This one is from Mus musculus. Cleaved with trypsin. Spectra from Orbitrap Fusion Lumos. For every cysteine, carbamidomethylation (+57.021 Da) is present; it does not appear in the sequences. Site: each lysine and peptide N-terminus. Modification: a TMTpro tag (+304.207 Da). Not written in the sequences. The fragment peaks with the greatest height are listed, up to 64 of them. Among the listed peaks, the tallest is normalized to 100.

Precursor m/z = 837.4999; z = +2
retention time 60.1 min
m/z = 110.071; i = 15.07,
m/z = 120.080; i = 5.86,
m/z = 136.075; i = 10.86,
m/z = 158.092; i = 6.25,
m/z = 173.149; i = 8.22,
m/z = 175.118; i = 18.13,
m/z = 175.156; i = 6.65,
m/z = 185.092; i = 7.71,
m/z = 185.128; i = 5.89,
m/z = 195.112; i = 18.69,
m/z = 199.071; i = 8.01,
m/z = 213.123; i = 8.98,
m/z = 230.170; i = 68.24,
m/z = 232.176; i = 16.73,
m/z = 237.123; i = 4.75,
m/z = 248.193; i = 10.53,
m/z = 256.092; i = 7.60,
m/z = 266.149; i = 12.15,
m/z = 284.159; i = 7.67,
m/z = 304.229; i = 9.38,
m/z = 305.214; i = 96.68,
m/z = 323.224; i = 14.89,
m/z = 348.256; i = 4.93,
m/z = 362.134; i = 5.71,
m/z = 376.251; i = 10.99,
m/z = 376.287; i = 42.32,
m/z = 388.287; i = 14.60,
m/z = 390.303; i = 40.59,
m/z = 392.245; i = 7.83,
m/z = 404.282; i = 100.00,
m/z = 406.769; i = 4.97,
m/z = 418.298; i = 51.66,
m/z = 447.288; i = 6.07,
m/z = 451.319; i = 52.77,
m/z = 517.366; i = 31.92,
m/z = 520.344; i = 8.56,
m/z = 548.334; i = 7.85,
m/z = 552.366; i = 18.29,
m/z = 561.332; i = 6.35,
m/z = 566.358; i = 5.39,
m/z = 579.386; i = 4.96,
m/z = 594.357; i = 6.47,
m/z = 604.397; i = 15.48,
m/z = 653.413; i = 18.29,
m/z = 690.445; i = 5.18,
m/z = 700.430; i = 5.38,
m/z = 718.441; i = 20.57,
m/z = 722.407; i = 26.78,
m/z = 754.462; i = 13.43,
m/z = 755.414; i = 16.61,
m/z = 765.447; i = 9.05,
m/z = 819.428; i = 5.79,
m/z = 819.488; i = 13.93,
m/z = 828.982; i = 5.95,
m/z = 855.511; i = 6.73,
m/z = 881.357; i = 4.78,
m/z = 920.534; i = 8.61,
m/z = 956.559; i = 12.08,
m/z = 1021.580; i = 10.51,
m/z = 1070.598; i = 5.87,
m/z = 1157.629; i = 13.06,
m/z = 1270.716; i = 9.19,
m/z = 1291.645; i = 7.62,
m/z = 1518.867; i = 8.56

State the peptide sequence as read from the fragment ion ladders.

The precursor is at m/z 837.4999, its charge is 2+, and its neutral mass is 1672.985 Da.

Take water plus a proton (19.018) as the start and read the y series from the C-terminus:
y1 451.319: +432.301 = K(+304.21)
y2 552.366: +101.047 = T
y3 653.413: +101.047 = T
y4 754.462: +101.049 = T
y5 855.511: +101.049 = T
y6 956.559: +101.048 = T
y7 1070.598: +114.039 = N
y8 1157.629: +87.031 = S
y9 1270.716: +113.087 = L/I
Going from the last y ion to the whole peptide (MH+): 403.28 = V with the terminal +304.21

Reading from the N-terminal end, the b series starts at a proton (1.007):
b1 404.282: +403.275 = V with the terminal +304.21
b2 517.366: +113.084 = L/I
b3 604.397: +87.031 = S
b4 718.441: +114.044 = N
b5 819.488: +101.047 = T
b6 920.534: +101.046 = T
b7 1021.580: +101.046 = T
MH+ - H2O - last b ion: 634.40 = a gap (residues unknown)

The matched peptide reads VLSNTTTTTK and has a calculated mass of 1672.986 Da. The steps do not tell L from I, so the letters chosen there are not shown by the ladders.

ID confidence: 99%
Assigned peaks:
y1	451.319
y2	552.366
y3	653.413
y4	754.462
y5	855.511
y6	956.559
y7	1070.598
y8	1157.629
y9	1270.716
b1	404.282
b2	517.366
b3	604.397
b4	718.441
b5	819.488
b6	920.534
b7	1021.580
b4-H2O	700.430
a1	376.287
a4	690.445
precursor-NH3(2+)	828.982
tag ion	305.214